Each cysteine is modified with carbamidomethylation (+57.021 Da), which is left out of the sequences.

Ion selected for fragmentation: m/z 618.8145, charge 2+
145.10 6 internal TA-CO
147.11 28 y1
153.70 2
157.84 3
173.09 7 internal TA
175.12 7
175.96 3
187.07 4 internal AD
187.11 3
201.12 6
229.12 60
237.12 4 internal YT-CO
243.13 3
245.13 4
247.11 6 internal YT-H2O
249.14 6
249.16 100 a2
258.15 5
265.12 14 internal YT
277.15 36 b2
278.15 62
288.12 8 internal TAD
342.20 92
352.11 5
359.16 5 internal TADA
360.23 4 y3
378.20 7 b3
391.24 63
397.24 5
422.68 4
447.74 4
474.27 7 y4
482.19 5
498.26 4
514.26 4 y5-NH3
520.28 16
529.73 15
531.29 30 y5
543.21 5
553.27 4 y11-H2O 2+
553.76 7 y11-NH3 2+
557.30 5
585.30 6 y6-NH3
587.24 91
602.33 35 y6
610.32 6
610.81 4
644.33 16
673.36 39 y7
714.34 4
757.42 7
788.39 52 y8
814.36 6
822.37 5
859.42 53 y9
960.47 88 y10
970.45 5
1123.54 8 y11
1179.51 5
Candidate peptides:
1. IYTADAAGNNVK - 0.99
Share of listed intensity explained: 51% | Bond coverage: 10 of 11 | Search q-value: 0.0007 | Organism: Bdellovibrio bacteriovorus | Residues whose order the peaks leave open: N10-V11

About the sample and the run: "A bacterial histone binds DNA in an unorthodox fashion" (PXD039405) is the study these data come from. Sample details: organism: Bdellovibrio bacteriovorus; material: cells; extract: whole cell extract; method: Q Exactive, HCD, 120 min gradient. The digesting enzyme was trypsin. The technique used to fragment the peptides was HCD.